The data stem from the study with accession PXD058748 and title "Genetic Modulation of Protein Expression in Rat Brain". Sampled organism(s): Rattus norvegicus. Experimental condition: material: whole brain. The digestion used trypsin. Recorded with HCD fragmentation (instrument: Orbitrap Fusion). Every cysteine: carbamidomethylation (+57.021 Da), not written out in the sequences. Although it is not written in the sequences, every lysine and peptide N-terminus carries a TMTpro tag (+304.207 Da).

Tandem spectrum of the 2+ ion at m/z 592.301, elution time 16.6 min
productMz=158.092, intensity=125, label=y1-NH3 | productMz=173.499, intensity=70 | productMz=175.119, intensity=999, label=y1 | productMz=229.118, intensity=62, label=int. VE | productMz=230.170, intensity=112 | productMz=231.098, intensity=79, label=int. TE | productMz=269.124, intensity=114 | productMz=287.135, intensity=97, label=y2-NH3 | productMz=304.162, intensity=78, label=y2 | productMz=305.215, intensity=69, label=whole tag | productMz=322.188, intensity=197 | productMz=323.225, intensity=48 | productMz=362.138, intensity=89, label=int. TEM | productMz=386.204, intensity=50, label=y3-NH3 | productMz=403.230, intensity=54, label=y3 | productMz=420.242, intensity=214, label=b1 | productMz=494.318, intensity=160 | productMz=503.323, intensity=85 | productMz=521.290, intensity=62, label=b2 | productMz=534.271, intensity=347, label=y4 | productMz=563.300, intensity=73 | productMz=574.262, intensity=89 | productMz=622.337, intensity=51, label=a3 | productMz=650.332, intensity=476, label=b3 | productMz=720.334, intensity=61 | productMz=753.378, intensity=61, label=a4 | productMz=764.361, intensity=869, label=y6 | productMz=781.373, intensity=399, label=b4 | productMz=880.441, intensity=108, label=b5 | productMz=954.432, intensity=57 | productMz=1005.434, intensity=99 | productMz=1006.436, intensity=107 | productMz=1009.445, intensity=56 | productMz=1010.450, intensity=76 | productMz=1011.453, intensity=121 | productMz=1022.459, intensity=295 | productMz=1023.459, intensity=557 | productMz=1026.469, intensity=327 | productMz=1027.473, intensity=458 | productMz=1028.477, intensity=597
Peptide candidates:
- DTEMVER | 0.99
Modified residues: only the fixed ones; Molecular formula: C42[13C]7H83N11[15N]2O18S; Share of listed intensity explained: 53%; Bond coverage: 6 of 6; Measured neutral mass: 1182.587 Da; Residues whose order the peaks leave open: none